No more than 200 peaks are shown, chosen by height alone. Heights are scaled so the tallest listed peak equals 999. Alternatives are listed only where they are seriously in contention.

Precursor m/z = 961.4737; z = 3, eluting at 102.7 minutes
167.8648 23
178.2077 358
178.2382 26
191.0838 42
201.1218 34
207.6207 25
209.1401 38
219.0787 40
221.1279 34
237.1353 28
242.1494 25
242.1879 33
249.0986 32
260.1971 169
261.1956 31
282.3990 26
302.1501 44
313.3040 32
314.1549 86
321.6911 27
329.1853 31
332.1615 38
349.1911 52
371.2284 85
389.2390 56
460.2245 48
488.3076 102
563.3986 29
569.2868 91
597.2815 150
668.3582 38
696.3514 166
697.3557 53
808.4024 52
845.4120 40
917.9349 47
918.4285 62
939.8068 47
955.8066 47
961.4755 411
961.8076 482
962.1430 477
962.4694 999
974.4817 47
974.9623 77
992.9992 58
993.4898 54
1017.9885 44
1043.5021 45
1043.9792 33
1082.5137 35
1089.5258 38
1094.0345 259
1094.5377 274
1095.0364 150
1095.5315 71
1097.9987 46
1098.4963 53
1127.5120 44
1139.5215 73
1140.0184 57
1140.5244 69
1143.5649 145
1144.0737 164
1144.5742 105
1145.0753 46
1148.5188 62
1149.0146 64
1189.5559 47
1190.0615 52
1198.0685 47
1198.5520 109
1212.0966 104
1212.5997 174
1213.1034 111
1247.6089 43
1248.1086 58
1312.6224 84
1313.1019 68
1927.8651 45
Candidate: MSLQHVTTPYFRDEELSC[+57.0215]TVVELK (confident, 99%)
Modifications: carbamidomethylation on C18; Elemental formula: C126H200N32O41S2; Explained intensity: 81%; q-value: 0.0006; Precursor neutral mass: 2881.399 Da; Cleavage: one end was not made by the enzyme
Explained peaks: 260.1971: y2 +LK | 389.2390: y3 +E | 488.3076: y4 +V | 992.9992: y16²⁺ | 1043.5021: y17²⁺ +T | 1094.0345: y18²⁺ +T | 1143.5649: y19²⁺ +V | 1212.0966: y20²⁺ +H | 219.0787: b2 +MS | 332.1615: b3 +L | 460.2245: b4 +Q | 597.2815: b5 +H | 696.3514: b6 +V | 917.9349: b15²⁺ | 974.4817: b16²⁺ +L | 1017.9885: b17²⁺ +S | 1097.9987: b18²⁺ +C[+57.0215] | 1148.5188: b19²⁺ +T | 1198.0685: b20²⁺ +V | 1247.6089: b21²⁺ +V | 242.1879: y2-H2O | 371.2284: y3-H2O | 314.1549: b3-H2O | 1139.5215: b19-H2O²⁺ | 1189.5559: b20-NH3²⁺ | 191.0838: a2 | 569.2868: a5 | 668.3582: a6 | 955.8066: precursor-NH3³⁺ | 961.4755: precursor³⁺ | 201.1218: int(SL) | 209.1401: int(HV-CO) | 237.1353: int(HV) | 242.1494: int(LQ) | 697.3557: b6 M+1 | 918.4285: b15²⁺ M+1 | 961.8076: precursor³⁺ M+1 | 962.1430: precursor³⁺ M+2 | 962.4694: precursor³⁺ M+3 | 1094.5377: y18²⁺ M+1 | 1095.0364: y18²⁺ M+2 | 1095.5315: y18²⁺ M+3 | 1098.4963: b18²⁺ M+1 | 1140.0184: b19-H2O²⁺ M+1 | 1140.5244: b19-H2O²⁺ M+2 | 1144.0737: y19²⁺ M+1 | 1144.5742: y19²⁺ M+2 | 1145.0753: y19²⁺ M+3 | 1149.0146: b19²⁺ M+1 | 1190.0615: b20-NH3²⁺ M+1 | 1212.5997: y20²⁺ M+1 | 1213.1034: y20²⁺ M+2 | 1248.1086: b21²⁺ M+1

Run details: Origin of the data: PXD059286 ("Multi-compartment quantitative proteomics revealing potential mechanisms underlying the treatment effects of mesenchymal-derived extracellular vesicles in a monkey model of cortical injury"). Species of origin: Macaca mulatta. Aged female rhesus monkeys received a cortical injury to the hand area of primary motor cortex and were given intravenous vehicle (PBS) or mesenchymal stromal cell-derived extracellular vesicles; brain tissue, CSF and plasma proteomes were profiled over time. These runs are depleted plasma collected 14 days after injury, before the second infusion, from six monkeys. The digesting enzyme was trypsin. Spectra were recorded on Orbitrap Fusion Lumos using HCD fragmentation.